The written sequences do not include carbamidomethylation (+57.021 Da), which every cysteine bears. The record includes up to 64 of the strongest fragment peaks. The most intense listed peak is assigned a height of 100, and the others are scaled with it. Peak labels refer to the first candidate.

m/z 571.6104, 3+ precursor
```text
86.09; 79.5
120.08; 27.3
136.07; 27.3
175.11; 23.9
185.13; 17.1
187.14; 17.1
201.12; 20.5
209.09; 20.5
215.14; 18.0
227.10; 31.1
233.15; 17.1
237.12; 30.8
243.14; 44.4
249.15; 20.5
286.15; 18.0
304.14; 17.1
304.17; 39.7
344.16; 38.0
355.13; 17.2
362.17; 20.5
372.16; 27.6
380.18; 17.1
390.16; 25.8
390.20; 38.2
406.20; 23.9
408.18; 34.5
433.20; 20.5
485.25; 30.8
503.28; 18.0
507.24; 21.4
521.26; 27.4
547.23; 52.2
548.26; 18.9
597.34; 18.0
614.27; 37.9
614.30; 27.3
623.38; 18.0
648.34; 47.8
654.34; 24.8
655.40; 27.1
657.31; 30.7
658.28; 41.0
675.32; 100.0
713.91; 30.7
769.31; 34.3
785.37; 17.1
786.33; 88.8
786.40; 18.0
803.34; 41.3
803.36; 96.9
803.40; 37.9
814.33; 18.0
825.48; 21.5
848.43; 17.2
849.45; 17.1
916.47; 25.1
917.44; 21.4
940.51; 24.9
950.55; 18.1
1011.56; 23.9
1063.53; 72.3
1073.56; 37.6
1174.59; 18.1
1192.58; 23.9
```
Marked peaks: 433.20 = y3 +EER, 803.36 = y6 +QQN, 1063.53 = y8 +FI, 1192.58 = y9 +E, 785.37 = y12²⁺ +TYL, 408.18 = b3 +[Acetyl]-TTY, 521.26 = b4 +L, 286.15 = y2-H2O, 658.28 = y5-NH3, 786.33 = y6-NH3, 390.16 = b3-H2O, 380.18 = a3, 390.20 = int LEF, 136.07 = immonium Y
Best match: [Acetyl]-TTYLEFIQQNEER
How sure: high, 99%
Modified residues: acetylation on the N-terminus
Calculated mass: 1711.8053 Da
Mass error: +2.4 ppm
Backbone bonds with an ion: 6 of 12
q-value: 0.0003
Protein match: Protein transport protein Sec23A (SEC23A, Q15436)
Protein positions: 2-14
Observed mass: 1711.809 Da
Order taken from the database: T2-Y3, F6-I7, Q8-N10, E11-R13

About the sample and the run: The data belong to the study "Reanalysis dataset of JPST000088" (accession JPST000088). The sample material stems from Homo sapiens. The peptides result from digestion with trypsin. Acquired on TripleTOF 5600.